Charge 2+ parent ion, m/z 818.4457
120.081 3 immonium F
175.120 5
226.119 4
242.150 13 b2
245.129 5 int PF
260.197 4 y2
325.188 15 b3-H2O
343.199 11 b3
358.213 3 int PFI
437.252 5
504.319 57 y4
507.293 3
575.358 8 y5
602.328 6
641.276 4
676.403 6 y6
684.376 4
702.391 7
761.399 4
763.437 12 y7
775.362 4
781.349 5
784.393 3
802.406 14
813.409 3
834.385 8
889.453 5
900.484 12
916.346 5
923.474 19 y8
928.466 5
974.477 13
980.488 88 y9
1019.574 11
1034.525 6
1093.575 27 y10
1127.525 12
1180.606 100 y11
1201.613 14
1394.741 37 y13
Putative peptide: LQTISLGC(+57.02)STAPFIK, near certain, 99%
PTMs: carbamidomethylation on C8
Molecular formula: C73H122N18O22S
Calculated mass: 1634.8702 Da
Precursor mass error: +4.1 ppm
Matched intensity: 72%
Bond coverage: 11 of 14
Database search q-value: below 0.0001
Neutral mass: 1634.877 Da
Order not shown by the fragments: L1-Q2, P12-F13, I14-K15

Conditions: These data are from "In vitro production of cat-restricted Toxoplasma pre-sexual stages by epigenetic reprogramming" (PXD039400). The study's record names Homo sapiens and Toxoplasma gondii RH. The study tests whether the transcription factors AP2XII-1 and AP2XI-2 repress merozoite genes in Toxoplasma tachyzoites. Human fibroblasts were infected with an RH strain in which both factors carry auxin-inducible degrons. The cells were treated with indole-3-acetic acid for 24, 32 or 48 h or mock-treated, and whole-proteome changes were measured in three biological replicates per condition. Digestion protease: trypsin. For these measurements the instrument was Q Exactive HF.